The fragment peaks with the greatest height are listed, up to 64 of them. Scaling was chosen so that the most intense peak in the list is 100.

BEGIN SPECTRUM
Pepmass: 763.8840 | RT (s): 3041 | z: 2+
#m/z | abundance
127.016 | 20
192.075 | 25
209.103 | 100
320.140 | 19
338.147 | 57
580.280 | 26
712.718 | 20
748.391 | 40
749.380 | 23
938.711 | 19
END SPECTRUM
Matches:
  AHELEAGAPATQGFK	90%
Modified residues: none; Share of listed intensity explained: 69%; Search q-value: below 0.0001; Protein match: DNA-directed RNA polymerase subunit omega (rpoZ, Q04J38); Precursor neutral mass: 1525.753 Da; Order taken from the database: A1-H2, L4-E5, A6-A8, P9-K15
Annotated peaks: 209.10 = b2 | 320.14 = b3-18 | 338.15 = b3 | 580.28 = b5 | 748.39 = y7

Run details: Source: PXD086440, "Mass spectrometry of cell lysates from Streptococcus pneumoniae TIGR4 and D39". Organisms in this study: Streptococcus pneumoniae TIGR4 and Streptococcus pneumoniae D39. Filtered lysates separated on Superdex 75 SEC; fractions 4-5 concentrated (10 kDa cutoff), run on 12% SDS-PAGE, Coomassie-stained bands excised and trypsin-digested; LC-MS/MS on Q Exactive HF. Sample details: strain: TIGR4; genotype: wild type; material: cell lysate; extract: size-exclusion fractions 4-5, >10 kDa, SDS-PAGE band. Peptides were produced with trypsin as the protease. Source instrument: Q Exactive HF.